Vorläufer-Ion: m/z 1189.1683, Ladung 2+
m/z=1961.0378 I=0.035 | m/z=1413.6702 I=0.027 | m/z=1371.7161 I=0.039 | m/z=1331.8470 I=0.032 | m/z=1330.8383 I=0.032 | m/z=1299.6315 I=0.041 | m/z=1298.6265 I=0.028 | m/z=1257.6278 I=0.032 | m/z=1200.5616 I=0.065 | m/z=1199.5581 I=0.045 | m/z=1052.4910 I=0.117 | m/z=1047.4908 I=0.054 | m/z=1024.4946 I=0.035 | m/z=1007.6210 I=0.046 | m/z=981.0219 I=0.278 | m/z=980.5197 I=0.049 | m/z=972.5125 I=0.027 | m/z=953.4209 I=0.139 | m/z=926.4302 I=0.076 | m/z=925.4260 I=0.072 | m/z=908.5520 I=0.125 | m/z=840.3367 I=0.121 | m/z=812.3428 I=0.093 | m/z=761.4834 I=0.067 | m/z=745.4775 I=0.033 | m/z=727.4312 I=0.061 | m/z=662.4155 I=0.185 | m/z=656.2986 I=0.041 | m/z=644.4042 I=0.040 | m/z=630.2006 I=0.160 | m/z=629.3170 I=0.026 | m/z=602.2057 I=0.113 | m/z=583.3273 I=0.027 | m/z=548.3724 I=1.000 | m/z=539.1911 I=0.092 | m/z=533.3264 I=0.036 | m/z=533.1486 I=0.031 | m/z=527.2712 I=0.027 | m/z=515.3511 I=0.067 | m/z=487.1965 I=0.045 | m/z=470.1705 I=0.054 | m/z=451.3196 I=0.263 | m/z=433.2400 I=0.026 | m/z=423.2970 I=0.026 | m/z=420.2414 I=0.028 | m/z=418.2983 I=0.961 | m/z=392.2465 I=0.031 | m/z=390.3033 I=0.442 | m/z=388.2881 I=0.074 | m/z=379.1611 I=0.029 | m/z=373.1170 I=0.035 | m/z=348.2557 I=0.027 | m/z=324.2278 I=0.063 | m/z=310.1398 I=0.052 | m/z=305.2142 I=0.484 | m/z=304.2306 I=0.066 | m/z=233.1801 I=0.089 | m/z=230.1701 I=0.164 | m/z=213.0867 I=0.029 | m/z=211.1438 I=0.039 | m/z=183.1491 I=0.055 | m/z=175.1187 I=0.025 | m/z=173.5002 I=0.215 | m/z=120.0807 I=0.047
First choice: [TMTpro]-LPPDC[Carbamidomethyl]C[Carbamidomethyl]PLLVFVNPK[TMTpro] (prob. 0.99)
Modifications: a TMTpro tag on the N-terminus, carbamidomethylation on C5, carbamidomethylation on C6 and a TMTpro tag on K15
Elemental formula: C97[13C]14H179N21[15N]4O27S2
Theoretical neutral mass: 2376.3195 Da
Matched intensity: 65%
Bonds covered: 11 of 14
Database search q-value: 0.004
Source protein: Diacylglycerol kinase theta (Dgkq, D3ZEY4)
Taxon: Rattus norvegicus
Order not fixed by the main ion series: P3-D4, P7-L8
Annotation: 451.3196 is y1, 548.3724 is y2, 662.4155 is y3, 761.4834 is y4, 908.5520 is y5, 1007.6210 is y6, 1330.8383 is y9, 980.5197 is y14++, 418.2983 is b1, 515.3511 is b2, 727.4312 is b4, 1047.4908 is b6, 1257.6278 is b8, 644.4042 is y3-H2O, 390.3033 is a1, 183.1491 is internal PL-CO, 211.1438 is internal PL, 213.0867 is internal PD, 310.1398 is internal PPD, 324.2278 is internal PLL, 373.1170 is internal PDC[Carbamidomethyl], 423.2970 is internal PLLV, 470.1705 is internal PPDC[Carbamidomethyl], 533.1486 is internal PDC[Carbamidomethyl]C[Carbamidomethyl], 630.2006 is internal PPDC[Carbamidomethyl]C[Carbamidomethyl], 120.0807 is imm F, 305.2142 is whole tag, 1331.8470 is y9 M+1

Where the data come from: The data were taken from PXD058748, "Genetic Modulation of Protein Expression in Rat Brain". Sample from Rattus norvegicus. Sample conditions: material: whole brain. Digested with trypsin. These are HCD spectra acquired on Orbitrap Fusion.